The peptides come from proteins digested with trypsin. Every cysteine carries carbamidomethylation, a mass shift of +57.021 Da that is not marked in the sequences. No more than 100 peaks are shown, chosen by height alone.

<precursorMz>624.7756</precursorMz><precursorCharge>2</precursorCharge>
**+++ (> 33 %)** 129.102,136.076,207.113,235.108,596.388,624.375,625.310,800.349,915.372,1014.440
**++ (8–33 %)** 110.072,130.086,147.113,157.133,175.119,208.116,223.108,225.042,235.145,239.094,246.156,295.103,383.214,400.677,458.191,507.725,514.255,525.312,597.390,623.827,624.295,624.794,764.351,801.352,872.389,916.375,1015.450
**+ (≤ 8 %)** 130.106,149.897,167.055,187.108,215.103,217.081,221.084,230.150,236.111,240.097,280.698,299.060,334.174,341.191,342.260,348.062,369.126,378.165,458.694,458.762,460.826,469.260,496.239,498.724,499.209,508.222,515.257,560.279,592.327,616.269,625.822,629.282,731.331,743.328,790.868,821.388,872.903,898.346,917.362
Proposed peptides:
1. AYVDGNDMHAR (99%)
Modified residues: none; Molecular formula: C51H77N17O18S; Mass error: +1.1 ppm; Cleavages seen: 9 of 10; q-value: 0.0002
Assignments:
m/z 235.108: b2
m/z 207.113: a2
m/z 915.372: y8
m/z 136.076: Y immonium
m/z 800.349: y7
m/z 1014.440: y9
m/z 916.375: y8 M+1
m/z 175.119: y1
m/z 1015.450: y9 M+1
m/z 514.255: y4
m/z 507.725: y9++
m/z 801.352: y7 M+1
m/z 208.116: a2 M+1
m/z 110.072: H immonium
m/z 458.191: y8++
m/z 383.214: y3
m/z 400.677: y7++
m/z 246.156: y2
m/z 743.328: y6
m/z 629.282: y5
m/z 898.346: y8-NH3
m/z 458.694: y8++ M+1
m/z 508.222: y9++ M+1
m/z 215.103: int. VD
m/z 334.174: b3
m/z 236.111: b2 M+1
m/z 515.257: y4 M+1
m/z 498.724: y9-H2O++
m/z 378.165: int. YVD
m/z 499.209: y9-NH3++
m/z 187.108: int. VD-CO